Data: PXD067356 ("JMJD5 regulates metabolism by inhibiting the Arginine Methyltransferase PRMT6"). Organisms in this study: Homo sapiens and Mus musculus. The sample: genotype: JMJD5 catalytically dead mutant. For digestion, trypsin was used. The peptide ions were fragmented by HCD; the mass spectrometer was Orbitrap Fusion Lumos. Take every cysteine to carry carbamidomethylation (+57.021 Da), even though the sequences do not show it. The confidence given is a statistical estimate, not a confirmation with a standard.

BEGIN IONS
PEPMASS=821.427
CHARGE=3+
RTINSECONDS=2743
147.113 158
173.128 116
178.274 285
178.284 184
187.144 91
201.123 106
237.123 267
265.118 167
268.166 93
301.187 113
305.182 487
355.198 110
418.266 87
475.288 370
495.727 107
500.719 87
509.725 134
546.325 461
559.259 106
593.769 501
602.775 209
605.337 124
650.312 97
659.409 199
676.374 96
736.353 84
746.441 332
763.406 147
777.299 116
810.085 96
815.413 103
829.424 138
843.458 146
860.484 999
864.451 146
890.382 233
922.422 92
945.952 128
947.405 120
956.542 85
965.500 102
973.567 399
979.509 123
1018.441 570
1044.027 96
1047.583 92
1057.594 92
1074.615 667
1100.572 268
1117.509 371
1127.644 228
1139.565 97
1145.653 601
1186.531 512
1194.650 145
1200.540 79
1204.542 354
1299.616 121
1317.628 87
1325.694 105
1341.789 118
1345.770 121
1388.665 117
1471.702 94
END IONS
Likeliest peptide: TYTNHCIGAVSIATLNSIAGIGTK (confidence 0.99)
PTMs: only the fixed ones
Molecular formula: C106H176N30O35S
Calculated monoisotopic mass: 2461.2635 Da
Share of listed intensity explained: 74%
Bond coverage: 18 of 23
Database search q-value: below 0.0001
Protein match: Potassium channel tetramerisation domain containing 1 (Kctd1, E9Q6T9)
Neutral mass: 2461.259 Da
Matched peaks:
147.11: y1
305.18: y3
418.27: y4
475.29: y5
546.33: y6
659.41: y7
746.44: y8
860.48: y9
973.57: y10
1074.62: y11
1145.65: y12
1345.77: y14
265.12: b2
777.30: b6
890.38: b7
947.41: b8
1018.44: b9
509.73: b9++
1117.51: b10
559.26: b10++
1204.54: b11
602.78: b11++
1317.63: b12
1388.67: b13
201.12: y4-NH3++
843.46: y9-NH3
956.54: y10-NH3
1057.59: y11-NH3
1127.64: y12-H2O
500.72: b9-H2O++
1186.53: b11-H2O
593.77: b11-H2O++
1299.62: b12-H2O
650.31: b12-H2O++
1471.70: b14-H2O
736.35: b14-H2O++
237.12: a2